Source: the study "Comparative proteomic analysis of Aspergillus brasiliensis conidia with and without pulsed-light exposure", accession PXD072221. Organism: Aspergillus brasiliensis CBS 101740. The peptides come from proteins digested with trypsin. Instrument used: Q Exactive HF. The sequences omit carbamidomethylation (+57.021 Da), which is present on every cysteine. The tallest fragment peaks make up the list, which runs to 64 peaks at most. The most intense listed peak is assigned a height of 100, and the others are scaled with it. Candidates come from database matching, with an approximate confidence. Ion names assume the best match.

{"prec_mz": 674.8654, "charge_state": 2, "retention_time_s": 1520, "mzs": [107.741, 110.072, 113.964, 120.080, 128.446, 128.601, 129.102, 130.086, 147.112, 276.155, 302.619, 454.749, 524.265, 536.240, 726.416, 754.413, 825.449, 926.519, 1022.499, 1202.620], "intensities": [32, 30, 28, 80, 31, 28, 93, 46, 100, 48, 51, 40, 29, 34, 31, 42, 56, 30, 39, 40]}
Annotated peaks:
imm F: 120.08
y1-H2O: 129.10
y1-NH3: 130.09
y1: 147.11
y2: 276.16
b9-H2O^2+: 454.75
y4: 524.27
b7: 754.41
b8: 825.45
b9: 926.52
b11: 1202.62
Putative peptide: VNRDVAVATFEK
Chance of being right: 90%
Monoisotopic mass: 1347.7147 Da
Matched intensity: 67%
Species: Aspergillus brasiliensis